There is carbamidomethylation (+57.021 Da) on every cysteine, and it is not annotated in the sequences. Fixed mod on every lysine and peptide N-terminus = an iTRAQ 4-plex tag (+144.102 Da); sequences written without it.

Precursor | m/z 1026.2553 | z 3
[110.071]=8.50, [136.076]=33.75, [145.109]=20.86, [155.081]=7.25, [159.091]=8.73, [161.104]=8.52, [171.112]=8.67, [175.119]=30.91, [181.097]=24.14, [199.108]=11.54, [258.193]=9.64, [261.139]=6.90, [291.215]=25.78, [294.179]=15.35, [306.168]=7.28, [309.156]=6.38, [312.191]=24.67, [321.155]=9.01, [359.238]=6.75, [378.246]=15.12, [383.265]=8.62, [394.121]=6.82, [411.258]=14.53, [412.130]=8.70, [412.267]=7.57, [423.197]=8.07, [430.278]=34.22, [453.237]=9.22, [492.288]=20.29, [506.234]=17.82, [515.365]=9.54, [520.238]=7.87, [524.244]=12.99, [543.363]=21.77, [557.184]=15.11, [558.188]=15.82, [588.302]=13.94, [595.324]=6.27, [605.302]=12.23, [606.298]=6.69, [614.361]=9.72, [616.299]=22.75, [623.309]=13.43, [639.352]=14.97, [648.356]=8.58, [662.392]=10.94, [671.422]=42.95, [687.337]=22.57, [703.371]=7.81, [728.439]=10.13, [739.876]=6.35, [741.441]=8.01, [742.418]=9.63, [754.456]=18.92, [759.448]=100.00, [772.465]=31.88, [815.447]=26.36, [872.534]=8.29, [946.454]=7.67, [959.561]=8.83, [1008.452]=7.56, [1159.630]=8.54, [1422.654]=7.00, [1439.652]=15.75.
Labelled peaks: 291.215 -> y1 +K | 378.246 -> y2 +S | 492.288 -> y3 +N | 662.392 -> y5 +GL | 759.448 -> y6 +P | 872.534 -> y7 +L | 959.561 -> y8 +S | 1159.630 -> y10 +AE | 258.193 -> b1 +L | 359.238 -> b2 +T | 430.278 -> b3 +A | 543.363 -> b4 +L | 671.422 -> b5 +Q | 772.465 -> b6 +T | 741.441 -> y6-H2O | 742.418 -> y6-NH3 | 412.267 -> b3-H2O | 754.456 -> b6-H2O | 515.365 -> a4 | 294.179 -> internal PTL-H2O | 309.156 -> internal PPN | 312.191 -> internal PTL | 411.258 -> internal VPTL | 423.197 -> internal PPNN | 524.244 -> internal PPNNT | 623.309 -> internal PPNNTV | 145.109 -> whole tag
First choice: LTALQTPPNNTVPTLVLAESLPGLNSK, 99%
PTMs: only the fixed ones; Formula: C132[13C]6H234N34[15N]2O42; Calculated monoisotopic mass: 3075.7423 Da; Error: +0.6 ppm; Matched intensity: 53%; Bonds covered: 14 of 26; Protein's organism: Mus musculus; Neutral mass: 3075.744 Da; Residues the ladder does not order: P7-L17, A18-E19, G23-L24

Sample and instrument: Taxonomy: Mus musculus. Protease used: trypsin. Measured on Q Exactive.